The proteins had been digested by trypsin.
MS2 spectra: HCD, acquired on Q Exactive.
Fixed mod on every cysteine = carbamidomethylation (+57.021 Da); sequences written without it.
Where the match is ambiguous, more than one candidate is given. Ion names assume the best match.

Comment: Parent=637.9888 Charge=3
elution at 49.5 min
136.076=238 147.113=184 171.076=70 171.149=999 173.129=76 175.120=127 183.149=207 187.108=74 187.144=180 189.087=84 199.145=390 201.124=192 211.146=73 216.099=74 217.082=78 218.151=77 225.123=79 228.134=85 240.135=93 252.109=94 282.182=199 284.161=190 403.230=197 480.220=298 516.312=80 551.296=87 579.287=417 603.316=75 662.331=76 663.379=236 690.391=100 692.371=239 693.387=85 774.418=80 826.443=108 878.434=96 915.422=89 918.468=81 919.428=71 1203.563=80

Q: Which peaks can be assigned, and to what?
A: 579.287 b5 | 480.220 b4 | 692.371 b6 | 663.379 y6 | 403.230 y4 | 201.124 y2-NH3 | 147.113 y1 | 878.434 b8 | 252.109 b2 | 551.296 a5 | 774.418 y7-NH3 | 516.312 y5 | 1203.563 y11-NH3 | 218.151 y2

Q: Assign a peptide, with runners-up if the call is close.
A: HNIDVLEGNEQFINAAK
Estimated probability: 99%

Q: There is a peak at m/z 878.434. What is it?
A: Identity of m/z 878.434: b8 - the first 8 residues (HNIDVLEG), charge 1+.

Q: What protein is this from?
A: Trypsin (P00761, Sus scrofa), residues 61 to 77.

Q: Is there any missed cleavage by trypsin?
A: Missed sites: 0.

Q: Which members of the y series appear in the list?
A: y1, y2, y4, y5 and y6.